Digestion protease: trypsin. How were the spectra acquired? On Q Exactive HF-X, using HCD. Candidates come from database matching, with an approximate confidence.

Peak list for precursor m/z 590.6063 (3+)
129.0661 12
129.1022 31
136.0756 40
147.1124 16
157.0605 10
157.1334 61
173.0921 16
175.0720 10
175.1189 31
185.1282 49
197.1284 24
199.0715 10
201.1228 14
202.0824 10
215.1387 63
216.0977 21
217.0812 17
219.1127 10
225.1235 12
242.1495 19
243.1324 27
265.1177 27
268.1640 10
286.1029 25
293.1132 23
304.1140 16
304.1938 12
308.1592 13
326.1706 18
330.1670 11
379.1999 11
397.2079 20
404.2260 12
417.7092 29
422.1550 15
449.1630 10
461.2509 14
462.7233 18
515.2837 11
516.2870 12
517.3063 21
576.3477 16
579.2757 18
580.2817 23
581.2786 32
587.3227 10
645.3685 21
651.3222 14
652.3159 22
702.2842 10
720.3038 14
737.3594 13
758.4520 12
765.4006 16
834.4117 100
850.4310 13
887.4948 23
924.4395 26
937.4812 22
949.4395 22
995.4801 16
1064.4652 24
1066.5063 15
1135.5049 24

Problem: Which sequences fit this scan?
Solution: IASSEFADDPC(+58.01)SSVKR (very strong, 99%)

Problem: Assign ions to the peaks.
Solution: a2 (157.13) | y1 (175.12) | b2 (185.13) | SSE-H2O internal (286.10) | SSE internal (304.11) | y7++ (417.71) | FADD internal (449.16) | y5 (576.35) | y6 (737.36) | y7 (834.41) | y8 (949.44) | y9 (1064.47) | y10 (1135.50)

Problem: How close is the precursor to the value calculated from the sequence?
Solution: Since the calculated m/z is 590.6052, the error works out to +1.9 ppm.

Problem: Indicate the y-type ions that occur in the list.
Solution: y1, y5, y6, y7, y8, y9 and y10.